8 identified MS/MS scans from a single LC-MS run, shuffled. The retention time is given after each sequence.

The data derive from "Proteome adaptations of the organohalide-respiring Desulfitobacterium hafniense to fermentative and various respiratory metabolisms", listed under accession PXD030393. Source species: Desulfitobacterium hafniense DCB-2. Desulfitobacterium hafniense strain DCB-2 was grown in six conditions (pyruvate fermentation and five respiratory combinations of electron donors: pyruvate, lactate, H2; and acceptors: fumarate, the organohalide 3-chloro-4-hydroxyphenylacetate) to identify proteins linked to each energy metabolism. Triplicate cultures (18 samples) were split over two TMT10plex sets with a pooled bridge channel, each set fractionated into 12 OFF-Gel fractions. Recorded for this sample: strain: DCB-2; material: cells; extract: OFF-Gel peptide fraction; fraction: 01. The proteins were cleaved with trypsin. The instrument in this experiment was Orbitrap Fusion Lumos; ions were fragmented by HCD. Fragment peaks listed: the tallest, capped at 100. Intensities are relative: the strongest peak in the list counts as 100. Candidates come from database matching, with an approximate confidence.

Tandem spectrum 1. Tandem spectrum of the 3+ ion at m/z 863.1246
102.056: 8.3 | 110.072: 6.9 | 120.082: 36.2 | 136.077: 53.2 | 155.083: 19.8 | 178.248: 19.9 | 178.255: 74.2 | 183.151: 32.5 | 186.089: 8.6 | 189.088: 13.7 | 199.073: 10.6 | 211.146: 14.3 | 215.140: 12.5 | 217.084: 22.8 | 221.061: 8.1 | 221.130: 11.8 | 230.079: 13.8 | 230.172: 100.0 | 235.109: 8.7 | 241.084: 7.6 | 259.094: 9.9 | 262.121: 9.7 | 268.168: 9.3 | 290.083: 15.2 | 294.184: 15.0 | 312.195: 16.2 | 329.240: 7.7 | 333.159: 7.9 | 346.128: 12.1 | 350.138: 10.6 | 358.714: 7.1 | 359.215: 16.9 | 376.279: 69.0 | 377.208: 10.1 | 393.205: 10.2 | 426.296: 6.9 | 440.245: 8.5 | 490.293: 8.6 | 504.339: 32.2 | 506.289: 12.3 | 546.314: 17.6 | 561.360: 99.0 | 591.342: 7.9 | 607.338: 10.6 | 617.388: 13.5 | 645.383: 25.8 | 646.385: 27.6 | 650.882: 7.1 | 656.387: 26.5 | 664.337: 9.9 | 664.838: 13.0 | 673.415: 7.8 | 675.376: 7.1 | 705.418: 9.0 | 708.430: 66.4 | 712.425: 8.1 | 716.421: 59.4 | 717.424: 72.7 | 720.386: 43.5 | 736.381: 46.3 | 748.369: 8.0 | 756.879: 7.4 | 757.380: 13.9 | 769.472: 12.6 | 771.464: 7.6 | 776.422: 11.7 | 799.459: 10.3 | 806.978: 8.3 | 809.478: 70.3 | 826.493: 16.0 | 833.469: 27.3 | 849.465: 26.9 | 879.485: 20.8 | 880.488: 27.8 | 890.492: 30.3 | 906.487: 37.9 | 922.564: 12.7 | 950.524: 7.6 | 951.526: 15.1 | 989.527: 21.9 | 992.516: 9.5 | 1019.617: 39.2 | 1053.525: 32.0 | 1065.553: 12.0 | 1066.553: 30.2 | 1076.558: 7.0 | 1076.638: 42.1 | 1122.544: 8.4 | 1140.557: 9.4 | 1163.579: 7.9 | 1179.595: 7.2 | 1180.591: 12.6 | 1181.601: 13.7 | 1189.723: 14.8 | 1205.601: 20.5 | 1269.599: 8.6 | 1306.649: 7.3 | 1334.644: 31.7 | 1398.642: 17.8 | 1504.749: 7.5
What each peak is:
ion	m/z
y1	376.279
y2	504.339
y3	561.360
y4	708.430
y5	809.478
y6	922.564
y7	1019.617
y8	1076.638
y9	1189.723
b1	393.205
b2	506.289
b3	607.338
b4	736.381
b5	849.465
b6	906.487
b7	1053.525
b8	1140.557
b9	1269.599
b10	1398.642
y10-H2O 2+	650.882
b7-CH4SO	989.527
b8-CH4SO	1076.558
b8-H2O	1122.544
b9-CH4SO	1205.601
b10-CH4SO	1334.644
b12-CH4SO	1504.749
internal-LGP	268.168
internal-PLT-H2O	294.184
internal-PLT	312.195
internal-FGQ	333.159
internal-SEE	346.128
immonium E	102.056
immonium F	120.082
cleaved tag	230.172
Candidates, best first:
1. (tmt)-M(diox)ITELGM(ox)SEELGPLTFGQK(tmt)	0.90
Retention time: 108.4 min

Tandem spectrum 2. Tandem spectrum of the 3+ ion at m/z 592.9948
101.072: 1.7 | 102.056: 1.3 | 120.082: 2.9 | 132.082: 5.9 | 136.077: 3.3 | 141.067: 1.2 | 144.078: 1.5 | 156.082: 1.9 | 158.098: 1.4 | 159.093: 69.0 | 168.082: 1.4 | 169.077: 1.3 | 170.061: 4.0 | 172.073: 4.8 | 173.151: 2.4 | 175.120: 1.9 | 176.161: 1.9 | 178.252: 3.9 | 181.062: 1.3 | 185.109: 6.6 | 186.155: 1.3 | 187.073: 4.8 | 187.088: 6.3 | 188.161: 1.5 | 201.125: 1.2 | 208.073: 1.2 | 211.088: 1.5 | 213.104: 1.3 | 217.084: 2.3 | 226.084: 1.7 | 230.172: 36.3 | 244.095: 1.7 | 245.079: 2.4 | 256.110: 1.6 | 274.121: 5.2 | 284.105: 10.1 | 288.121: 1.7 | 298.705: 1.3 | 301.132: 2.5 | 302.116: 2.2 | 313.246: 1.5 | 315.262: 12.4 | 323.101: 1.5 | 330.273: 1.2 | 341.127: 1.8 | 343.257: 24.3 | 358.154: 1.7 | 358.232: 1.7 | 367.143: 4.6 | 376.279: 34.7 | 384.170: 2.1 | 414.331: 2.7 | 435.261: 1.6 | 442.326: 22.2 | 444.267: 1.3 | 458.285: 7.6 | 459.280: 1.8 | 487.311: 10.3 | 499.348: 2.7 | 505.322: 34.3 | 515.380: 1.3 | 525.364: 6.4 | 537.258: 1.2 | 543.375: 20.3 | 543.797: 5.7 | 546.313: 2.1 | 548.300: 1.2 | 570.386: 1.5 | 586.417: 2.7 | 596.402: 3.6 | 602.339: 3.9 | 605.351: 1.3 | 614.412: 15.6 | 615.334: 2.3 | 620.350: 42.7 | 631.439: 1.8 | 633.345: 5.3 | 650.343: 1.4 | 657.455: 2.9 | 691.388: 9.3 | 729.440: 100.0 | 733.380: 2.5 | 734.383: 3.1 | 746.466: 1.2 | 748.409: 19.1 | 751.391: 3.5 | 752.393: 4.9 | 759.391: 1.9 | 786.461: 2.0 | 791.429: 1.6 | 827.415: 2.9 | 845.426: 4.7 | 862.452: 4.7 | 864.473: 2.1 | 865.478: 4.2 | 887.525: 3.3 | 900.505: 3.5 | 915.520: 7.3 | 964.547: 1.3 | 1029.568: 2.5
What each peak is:
ion	m/z
y1	376.279
y2	505.322
y3	620.350
y4	691.388
y5	748.409
y6	862.452
b1	343.257
b2	442.326
b3	543.375
b4	614.412
b5	729.440
b6	915.520
b7	1029.568
y2-H2O	487.311
y3-H2O	602.339
y6-NH3	845.426
b3-H2O	525.364
b4-H2O	596.402
a1	315.262
a2	414.331
a3	515.380
a4	586.417
a6	887.525
internal-NG-CO	144.078
internal-NG	172.073
internal-AD	187.073
internal-VT	201.125
internal-N(deam)E-CO	217.084
internal-GAN(deam)	244.095
internal-N(deam)E	245.079
internal-DW-CO	274.121
internal-TAD	288.121
internal-WN	301.132
internal-DW	302.116
internal-WNG	358.154
immonium E	102.056
immonium W	159.093
cleaved tag	230.172
Candidates, best first:
1. (tmt)-IVTADWNGAN(deam)EK(tmt)	0.99
Retention time: 86.2 min

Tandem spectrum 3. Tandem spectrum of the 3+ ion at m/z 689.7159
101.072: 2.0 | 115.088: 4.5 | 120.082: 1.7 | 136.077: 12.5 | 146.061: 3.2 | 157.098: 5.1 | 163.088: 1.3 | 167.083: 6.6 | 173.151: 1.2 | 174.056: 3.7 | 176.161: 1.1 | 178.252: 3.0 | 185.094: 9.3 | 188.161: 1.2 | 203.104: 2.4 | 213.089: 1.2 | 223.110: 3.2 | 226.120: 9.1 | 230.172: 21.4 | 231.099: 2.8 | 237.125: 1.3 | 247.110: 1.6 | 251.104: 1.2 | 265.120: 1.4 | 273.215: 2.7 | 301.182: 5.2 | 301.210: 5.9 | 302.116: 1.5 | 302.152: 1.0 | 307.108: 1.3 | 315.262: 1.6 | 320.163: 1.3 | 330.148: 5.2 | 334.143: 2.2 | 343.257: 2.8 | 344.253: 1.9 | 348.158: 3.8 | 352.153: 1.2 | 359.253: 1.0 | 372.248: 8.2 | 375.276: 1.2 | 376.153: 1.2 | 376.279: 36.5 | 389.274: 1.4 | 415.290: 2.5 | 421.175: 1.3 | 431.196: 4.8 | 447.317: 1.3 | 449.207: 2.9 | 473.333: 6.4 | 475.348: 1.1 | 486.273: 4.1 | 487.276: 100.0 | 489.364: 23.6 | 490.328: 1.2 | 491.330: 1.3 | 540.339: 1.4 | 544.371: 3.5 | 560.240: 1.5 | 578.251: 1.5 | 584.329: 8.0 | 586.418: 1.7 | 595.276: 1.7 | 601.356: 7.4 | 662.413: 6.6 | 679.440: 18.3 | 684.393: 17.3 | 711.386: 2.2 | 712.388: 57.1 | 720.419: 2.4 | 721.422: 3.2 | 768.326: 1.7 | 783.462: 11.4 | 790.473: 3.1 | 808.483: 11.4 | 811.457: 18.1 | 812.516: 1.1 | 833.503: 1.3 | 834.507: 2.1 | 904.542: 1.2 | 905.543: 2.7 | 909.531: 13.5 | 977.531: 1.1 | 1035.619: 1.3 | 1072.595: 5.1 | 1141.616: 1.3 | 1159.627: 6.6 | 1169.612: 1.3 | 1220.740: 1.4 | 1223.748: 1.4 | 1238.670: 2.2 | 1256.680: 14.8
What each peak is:
ion	m/z
y1	376.279
y2	489.364
y3	679.440
y4	808.483
y5	909.531
y6	1072.595
y7	1159.627
y8	1256.680
b1	301.210
b2	372.248
b3	487.276
b4	584.329
b5	712.388
b6	811.457
y1-NH3	359.253
y3-NH3	662.413
y4-H2O	790.473
y7-H2O	1141.616
y8-H2O	1238.670
b8-H2O	977.531
a1	273.215
a2	344.253
a5	684.393
a6	783.462
internal-PS-CO	157.098
internal-PS-H2O	167.083
internal-PS	185.094
internal-TE-CO	203.104
internal-DP	213.089
internal-SY-CO	223.110
internal-PQ	226.120
internal-TE	231.099
internal-YT-CO	237.125
internal-YT-H2O	247.110
internal-SY	251.104
internal-YT	265.120
internal-PSY-H2O	330.148
internal-SYT-H2O	334.143
internal-PSY	348.158
internal-SYT	352.153
internal-TEW(kyn)	421.175
internal-PSYT	449.207
internal-PSYTE	578.251
internal-PSYTEW(kyn)	768.326
immonium Q	101.072
immonium Y	136.077
cleaved tag	230.172
Candidates, best first:
1. (tmt)-AADPQVPSYTEW(kyn)LK(tmt)	0.90
Retention time: 97.5 min

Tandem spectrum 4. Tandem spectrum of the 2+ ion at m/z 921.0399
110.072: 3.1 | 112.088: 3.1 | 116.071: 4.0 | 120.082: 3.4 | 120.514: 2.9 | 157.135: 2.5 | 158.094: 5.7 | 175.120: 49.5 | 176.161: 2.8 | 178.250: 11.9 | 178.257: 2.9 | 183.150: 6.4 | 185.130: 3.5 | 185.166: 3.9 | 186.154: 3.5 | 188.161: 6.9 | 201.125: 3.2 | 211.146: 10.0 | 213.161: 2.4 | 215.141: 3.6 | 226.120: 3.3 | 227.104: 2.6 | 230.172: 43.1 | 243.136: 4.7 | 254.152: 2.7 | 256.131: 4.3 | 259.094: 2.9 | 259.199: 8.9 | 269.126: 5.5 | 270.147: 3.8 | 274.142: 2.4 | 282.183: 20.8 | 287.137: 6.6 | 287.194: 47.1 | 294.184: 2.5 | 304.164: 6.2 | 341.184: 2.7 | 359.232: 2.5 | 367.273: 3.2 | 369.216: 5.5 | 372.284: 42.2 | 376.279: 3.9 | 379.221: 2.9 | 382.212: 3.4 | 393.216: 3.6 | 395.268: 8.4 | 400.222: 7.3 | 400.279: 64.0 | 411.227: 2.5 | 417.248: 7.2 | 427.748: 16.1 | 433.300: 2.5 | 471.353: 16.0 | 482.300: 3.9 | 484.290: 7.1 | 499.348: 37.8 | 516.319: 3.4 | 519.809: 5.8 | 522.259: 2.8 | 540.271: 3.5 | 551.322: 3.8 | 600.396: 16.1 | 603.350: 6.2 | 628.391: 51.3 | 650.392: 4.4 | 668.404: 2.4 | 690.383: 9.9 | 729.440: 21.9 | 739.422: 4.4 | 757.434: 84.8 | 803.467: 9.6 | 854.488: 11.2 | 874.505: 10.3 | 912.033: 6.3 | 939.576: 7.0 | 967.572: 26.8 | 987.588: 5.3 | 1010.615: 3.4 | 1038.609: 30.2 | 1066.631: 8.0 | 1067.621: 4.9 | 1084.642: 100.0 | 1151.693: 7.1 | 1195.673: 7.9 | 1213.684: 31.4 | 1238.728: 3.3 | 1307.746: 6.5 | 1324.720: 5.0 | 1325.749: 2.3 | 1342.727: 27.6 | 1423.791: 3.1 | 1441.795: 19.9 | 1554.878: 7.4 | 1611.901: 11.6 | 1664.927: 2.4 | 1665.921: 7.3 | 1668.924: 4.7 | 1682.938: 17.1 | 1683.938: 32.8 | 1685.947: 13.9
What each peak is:
ion	m/z
y1	175.120
y2	304.164
y3	417.248
y4	516.319
y5	603.350
y6	690.383
y7	803.467
y8	874.505
y9	987.588
y10	1084.642
y11	1213.684
y12	1342.727
y13	1441.795
y14	1554.878
b1	287.194
b2	400.279
b3	499.348
b4	628.391
b5	757.434
b6	854.488
b7	967.572
b8	1038.609
b9	1151.693
b10	1238.728
b11	1325.749
y1-NH3	158.094
y2-NH3	287.137
y3-NH3	400.222
y10-H2O	1066.631
y10-NH3	1067.621
y11-H2O	1195.673
y12-H2O	1324.720
y13-H2O	1423.791
b5-H2O	739.422
b11-H2O	1307.746
a1	259.199
a2	372.284
a3	471.353
a4	600.396
a5	729.440
a7	939.576
a8	1010.615
parent-H2O 2+	912.033
internal-LA-CO	157.135
internal-PL-CO	183.150
internal-LA	185.130
internal-LV-CO	185.166
internal-LS	201.125
internal-PL	211.146
internal-LV	213.161
internal-LE-CO	215.141
internal-EP	227.104
internal-LE	243.136
internal-SSV-H2O	256.131
internal-EE	259.094
internal-SSV	274.142
internal-PLA	282.183
internal-PLAL	395.268
internal-EPLA	411.227
internal-PLALS	482.300
immonium R-NH3	112.088
cleaved tag	230.172
Candidates, best first:
1. (tmt)-GLVEEPLALSSVLER	0.99
Retention time: 113.0 min

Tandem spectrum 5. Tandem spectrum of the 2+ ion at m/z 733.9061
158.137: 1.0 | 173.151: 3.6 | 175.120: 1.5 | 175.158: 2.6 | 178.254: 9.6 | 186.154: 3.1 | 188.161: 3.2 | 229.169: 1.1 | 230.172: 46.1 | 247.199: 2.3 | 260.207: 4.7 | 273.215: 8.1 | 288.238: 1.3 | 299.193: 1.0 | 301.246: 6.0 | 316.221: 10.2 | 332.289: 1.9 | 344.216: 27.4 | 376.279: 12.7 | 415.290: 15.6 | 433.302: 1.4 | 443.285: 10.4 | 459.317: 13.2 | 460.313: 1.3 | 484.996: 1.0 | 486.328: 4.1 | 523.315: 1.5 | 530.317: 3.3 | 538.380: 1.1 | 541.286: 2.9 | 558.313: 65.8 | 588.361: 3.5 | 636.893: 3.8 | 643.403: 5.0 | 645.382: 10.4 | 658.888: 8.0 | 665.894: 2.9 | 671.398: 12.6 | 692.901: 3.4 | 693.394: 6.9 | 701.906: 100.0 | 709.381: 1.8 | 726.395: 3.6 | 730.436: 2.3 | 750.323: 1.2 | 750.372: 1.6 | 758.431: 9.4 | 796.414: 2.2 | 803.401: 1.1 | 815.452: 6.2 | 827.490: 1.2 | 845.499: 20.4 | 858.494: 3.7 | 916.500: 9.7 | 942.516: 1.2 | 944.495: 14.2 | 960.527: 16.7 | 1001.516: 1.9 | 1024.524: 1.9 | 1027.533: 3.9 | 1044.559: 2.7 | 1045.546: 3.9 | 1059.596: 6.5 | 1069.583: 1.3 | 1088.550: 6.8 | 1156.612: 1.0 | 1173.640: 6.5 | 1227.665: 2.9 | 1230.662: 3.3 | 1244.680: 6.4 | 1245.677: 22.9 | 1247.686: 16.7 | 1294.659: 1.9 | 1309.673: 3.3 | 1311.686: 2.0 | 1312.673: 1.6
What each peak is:
ion	m/z
y1	376.279
y2	523.315
y4	709.381
y5	796.414
y7	1024.524
b1	344.216
b2	443.285
b3	558.313
b4	671.398
b5	758.431
b6	815.452
b7	944.495
y2-CH4SO	459.317
y3-CH4SO	588.361
y4-CH4SO	645.382
y6-CH4SO	845.499
y7-CH4SO	960.527
y8-CH4SO	1059.596
b3-NH3	541.286
b8-CH4SO	1027.533
a1	316.221
a2	415.290
a3	530.317
a4	643.403
a5	730.436
a7	916.500
parent-CH4SO 2+	701.906
cleaved tag	230.172
Candidates, best first:
1. (tmt)-NVDISGEM(ox)K(tmt)	0.99
Retention time: 66.7 min

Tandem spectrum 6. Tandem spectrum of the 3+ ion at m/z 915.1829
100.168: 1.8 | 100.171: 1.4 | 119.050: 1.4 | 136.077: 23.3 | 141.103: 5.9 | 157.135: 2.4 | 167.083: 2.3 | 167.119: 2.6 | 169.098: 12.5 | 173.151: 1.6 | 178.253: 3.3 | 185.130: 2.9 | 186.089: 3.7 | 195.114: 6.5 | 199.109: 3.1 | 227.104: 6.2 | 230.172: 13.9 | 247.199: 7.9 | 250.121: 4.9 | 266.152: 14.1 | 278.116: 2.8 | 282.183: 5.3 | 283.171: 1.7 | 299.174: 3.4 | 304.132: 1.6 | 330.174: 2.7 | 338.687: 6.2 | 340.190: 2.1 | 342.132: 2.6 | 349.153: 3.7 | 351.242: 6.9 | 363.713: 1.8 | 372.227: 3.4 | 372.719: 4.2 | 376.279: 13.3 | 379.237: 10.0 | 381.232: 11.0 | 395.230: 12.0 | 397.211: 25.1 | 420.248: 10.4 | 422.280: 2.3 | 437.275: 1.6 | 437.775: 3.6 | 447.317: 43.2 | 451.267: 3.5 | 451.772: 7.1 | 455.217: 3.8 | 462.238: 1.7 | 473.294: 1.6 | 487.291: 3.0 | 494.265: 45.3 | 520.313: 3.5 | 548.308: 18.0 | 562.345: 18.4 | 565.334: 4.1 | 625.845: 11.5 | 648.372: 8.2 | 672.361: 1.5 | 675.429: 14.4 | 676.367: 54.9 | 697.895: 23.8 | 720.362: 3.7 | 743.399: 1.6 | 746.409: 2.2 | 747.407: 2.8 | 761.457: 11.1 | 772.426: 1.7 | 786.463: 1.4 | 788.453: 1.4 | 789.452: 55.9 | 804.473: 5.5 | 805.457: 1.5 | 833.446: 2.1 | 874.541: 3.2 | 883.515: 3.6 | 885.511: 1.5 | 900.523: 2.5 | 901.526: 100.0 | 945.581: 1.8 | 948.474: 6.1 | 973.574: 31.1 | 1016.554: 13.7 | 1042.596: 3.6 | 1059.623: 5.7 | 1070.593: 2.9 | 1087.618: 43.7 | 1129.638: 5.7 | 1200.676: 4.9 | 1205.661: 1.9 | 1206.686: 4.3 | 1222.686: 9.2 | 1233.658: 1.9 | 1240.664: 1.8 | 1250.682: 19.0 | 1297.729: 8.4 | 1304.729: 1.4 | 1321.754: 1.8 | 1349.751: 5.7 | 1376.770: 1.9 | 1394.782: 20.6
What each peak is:
ion	m/z
y1	376.279
y2	447.317
y3	562.345
y4	675.429
y5	804.473
y6	901.526
y6 2+	451.267
y7	1016.554
y8	1129.638
y9	1200.676
y10	1297.729
y11	1394.782
y11 2+	697.895
b1	420.248
b2	548.308
b3	676.367
b4	789.452
b6	973.574
b7	1087.618
b8	1250.682
b9	1349.751
y5-H2O	786.463
y6-H2O	883.515
y11-H2O	1376.770
b4-NH3	772.426
b5-NH3	885.511
b7-NH3	1070.593
b8-NH3	1233.658
a2	520.313
a3	648.372
a4	761.457
a6	945.581
a7	1059.623
a8	1222.686
a9	1321.754
internal-PA-CO	141.103
internal-LA-CO	157.135
internal-PP-CO	167.119
internal-PA	169.098
internal-LA	185.130
internal-AN	186.089
internal-PP	195.114
internal-PE-CO	199.109
internal-PE	227.104
internal-NY-CO	250.121
internal-PPA	266.152
internal-NY	278.116
internal-PAL	282.183
internal-LAN	299.174
internal-PEI	340.190
internal-DPE	342.132
internal-ANY	349.153
internal-PPAL	379.237
internal-PALD	397.211
internal-LDPE	455.217
internal-LANY	462.238
internal-PPALD	494.265
immonium Y	136.077
cleaved tag	230.172
Candidates, best first:
1. (tmt)-W(kyn)QQILANYVPPALDPEIDAK(tmt)	0.90
Retention time: 122.0 min

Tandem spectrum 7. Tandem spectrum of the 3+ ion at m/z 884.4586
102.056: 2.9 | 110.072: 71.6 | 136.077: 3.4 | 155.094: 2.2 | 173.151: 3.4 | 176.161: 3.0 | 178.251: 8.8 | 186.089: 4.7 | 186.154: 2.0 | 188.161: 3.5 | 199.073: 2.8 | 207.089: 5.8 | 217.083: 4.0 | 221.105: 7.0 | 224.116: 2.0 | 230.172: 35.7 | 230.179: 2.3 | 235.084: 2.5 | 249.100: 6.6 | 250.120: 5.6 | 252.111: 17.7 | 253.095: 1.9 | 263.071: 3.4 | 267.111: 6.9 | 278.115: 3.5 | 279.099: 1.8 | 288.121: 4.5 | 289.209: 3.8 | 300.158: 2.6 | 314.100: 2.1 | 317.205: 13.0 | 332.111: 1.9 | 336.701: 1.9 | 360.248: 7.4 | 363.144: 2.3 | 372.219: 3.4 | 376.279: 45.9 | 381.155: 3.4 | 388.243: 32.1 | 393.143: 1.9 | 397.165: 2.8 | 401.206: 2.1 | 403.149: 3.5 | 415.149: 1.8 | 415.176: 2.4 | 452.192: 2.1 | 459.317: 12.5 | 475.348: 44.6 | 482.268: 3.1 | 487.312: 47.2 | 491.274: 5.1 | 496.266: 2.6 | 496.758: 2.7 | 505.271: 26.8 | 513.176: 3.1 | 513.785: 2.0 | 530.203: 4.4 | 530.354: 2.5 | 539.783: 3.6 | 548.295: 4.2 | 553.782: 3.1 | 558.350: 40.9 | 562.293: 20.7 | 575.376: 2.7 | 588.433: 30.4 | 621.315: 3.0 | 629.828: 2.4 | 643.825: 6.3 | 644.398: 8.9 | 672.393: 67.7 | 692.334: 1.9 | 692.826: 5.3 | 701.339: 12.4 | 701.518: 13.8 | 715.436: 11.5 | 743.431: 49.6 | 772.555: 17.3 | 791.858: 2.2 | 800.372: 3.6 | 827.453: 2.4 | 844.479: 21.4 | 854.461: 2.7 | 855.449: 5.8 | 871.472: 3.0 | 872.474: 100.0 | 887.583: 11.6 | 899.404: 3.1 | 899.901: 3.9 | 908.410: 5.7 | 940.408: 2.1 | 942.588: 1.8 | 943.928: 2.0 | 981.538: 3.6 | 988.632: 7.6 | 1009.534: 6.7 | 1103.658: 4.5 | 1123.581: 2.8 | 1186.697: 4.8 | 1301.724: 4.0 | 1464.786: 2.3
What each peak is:
ion	m/z
y1	376.279
y2	475.348
y3	588.433
y4	701.518
y5	772.555
y6	887.583
y7	988.632
y8	1103.658
b1	317.205
b2	388.243
b3	487.312
b4	558.350
b5	672.393
b6	743.431
b7	872.474
b8	1009.534
b8 2+	505.271
b9	1123.581
b9 2+	562.293
b10 2+	643.825
b11 2+	701.339
b15 2+	940.408
y9-CH4SO	1186.697
y10-CH4SO	1301.724
y11-CH4SO	1464.786
b7-H2O	854.461
b7-NH3	855.449
b8-H2O 2+	496.266
b8-NH3 2+	496.758
b9-NH3 2+	553.782
b11-H2O 2+	692.334
b11-NH3 2+	692.826
a1	289.209
a2	360.248
a3	459.317
a4	530.354
a5	644.398
a6	715.436
a7	844.479
a8	981.538
internal-AN	186.089
internal-DT-H2O	199.073
internal-DT	217.083
internal-HN-CO	224.116
internal-EH-H2O	249.100
internal-NY-CO	250.120
internal-HN	252.111
internal-DM(ox)	263.071
internal-EH	267.111
internal-NY	278.115
internal-YD	279.099
internal-TDA	288.121
internal-DAL	300.158
internal-DTD-H2O	314.100
internal-DTD	332.111
internal-EHN-H2O	363.144
internal-EHN	381.155
internal-NYD	393.143
internal-TDAL	401.206
internal-DTDA	403.149
internal-HNY	415.176
internal-NAEH	452.192
internal-HNYD	530.203
immonium E	102.056
immonium H	110.072
immonium Y	136.077
cleaved tag	230.172
Candidates, best first:
1. (tmt)-SAVANAEHNYDM(ox)DTDALIVK(tmt)	0.99
Retention time: 82.2 min

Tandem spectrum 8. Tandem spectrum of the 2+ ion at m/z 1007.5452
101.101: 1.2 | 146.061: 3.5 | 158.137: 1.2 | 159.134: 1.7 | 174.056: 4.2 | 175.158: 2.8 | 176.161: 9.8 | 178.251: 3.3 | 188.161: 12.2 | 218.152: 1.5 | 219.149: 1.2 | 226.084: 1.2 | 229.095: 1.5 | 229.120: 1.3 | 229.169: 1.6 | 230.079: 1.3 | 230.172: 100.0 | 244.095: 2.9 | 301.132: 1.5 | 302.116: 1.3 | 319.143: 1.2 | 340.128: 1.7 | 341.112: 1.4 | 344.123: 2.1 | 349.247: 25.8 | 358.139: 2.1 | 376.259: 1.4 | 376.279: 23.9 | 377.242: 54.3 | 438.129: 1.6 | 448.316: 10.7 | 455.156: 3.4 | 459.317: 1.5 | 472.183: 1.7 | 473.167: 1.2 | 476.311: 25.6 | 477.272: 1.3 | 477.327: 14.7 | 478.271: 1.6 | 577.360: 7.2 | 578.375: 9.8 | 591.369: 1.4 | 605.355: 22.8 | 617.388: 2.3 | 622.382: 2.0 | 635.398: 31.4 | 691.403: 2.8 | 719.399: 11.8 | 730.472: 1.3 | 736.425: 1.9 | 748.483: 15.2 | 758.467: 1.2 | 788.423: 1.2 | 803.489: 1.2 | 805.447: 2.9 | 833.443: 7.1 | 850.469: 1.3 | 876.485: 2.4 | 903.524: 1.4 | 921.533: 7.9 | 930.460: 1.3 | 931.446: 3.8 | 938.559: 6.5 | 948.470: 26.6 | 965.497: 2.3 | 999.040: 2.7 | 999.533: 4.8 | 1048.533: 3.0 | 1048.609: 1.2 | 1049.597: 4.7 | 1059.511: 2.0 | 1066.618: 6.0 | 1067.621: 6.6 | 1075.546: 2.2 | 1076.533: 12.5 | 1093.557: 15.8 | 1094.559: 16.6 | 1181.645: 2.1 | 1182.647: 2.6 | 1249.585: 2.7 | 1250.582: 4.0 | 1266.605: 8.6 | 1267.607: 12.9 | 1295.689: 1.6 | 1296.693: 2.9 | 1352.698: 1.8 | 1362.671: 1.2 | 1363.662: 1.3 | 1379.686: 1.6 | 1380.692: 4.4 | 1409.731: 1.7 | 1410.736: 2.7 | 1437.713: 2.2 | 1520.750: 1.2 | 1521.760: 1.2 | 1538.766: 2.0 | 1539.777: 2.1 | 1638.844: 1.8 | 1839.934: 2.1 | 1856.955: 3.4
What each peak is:
ion	m/z
y1	376.279
y2	477.327
y3	578.375
y4	635.398
y5	748.483
y6	938.559
y7	1066.618
y8	1181.645
y9	1295.689
y10	1409.731
y11	1538.766
b1	377.242
b2	476.311
b3	605.355
b4	719.399
b5	833.443
b6	948.470
b7	1076.533
b8	1266.605
b9	1379.686
y2-H2O	459.317
y4-H2O	617.388
y5-H2O	730.472
y6-NH3	921.533
y7-H2O	1048.609
y7-NH3	1049.597
y11-NH3	1521.760
b6-H2O	930.460
b6-NH3	931.446
b7-NH3	1059.511
b8-NH3	1249.585
b9-NH3	1362.671
a1	349.247
a2	448.316
a3	577.360
a4	691.403
a5	805.447
a7	1048.533
parent-NH3 2+	999.040
internal-EN-H2O	226.084
internal-NN	229.095
internal-VE	229.120
internal-ND	230.079
internal-EN	244.095
internal-QW(kyn)	319.143
internal-ENN-H2O	340.128
internal-NND	344.123
internal-ENN	358.139
internal-NNDQ	472.183
internal-ENND	473.167
cleaved tag	230.172
parent-NH3 2+ 13C	999.533
y7 13C	1067.621
y8 13C	1182.647
b8-NH3 13C	1250.582
b8 13C	1267.607
b9-NH3 13C	1363.662
y10 13C	1410.736
y11 13C	1539.777
Candidates, best first:
1. (tmt)-FVENNDQW(kyn)LGTTK(tmt)	0.90
Retention time: 88.7 min